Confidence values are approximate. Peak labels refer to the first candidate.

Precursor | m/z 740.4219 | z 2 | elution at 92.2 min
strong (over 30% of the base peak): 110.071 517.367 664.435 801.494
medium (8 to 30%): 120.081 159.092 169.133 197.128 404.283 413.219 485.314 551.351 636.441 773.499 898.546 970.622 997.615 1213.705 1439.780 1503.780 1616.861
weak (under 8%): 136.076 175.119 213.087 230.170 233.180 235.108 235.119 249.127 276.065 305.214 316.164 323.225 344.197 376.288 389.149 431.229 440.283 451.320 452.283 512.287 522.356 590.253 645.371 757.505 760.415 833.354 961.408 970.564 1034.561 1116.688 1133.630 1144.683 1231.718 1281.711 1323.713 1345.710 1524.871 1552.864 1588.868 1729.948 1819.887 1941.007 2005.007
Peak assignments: immonium H (110.071), immonium F (120.081), internal-PV-CO (169.133), internal-PV (197.128), internal-FS (235.108), internal-HP (235.119), y2 (249.127), cleaved tag (305.214), internal-PVF (344.197), a1 (376.288), b1 (404.283), internal-PVFS (431.229), b2 (517.367), a3 (636.441), b3 (664.435), a4 (773.499), b4 (801.494), b5 (898.546), b6 (997.615), a7 (1116.688), b7 (1144.683), b8-H2O (1213.705), b8 (1231.718)
Best match: (tmtpro)-VIFHPVFSVM 99%
Formula: C66[13C]7H111N13[15N]2O15S | Precursor error: +0.8 ppm | Matched intensity: 71% | Bonds covered: 8 of 9 | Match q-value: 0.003 | Source protein: Platelet-activating factor acetylhydrolase IB subunit alpha (Pafah1b1, P63004) | Protein's organism: Rattus norvegicus | Peptide ends: one end was not made by the enzyme

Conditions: Species of origin: Rattus norvegicus. The sample: material: hippocampus; time: aged (70 weeks old at start); tmt mix: ethanol gavage and water gavage rats; fraction: 24. Proteins were proteolysed with trypsin. Acquisition instrument: Q Exactive HF.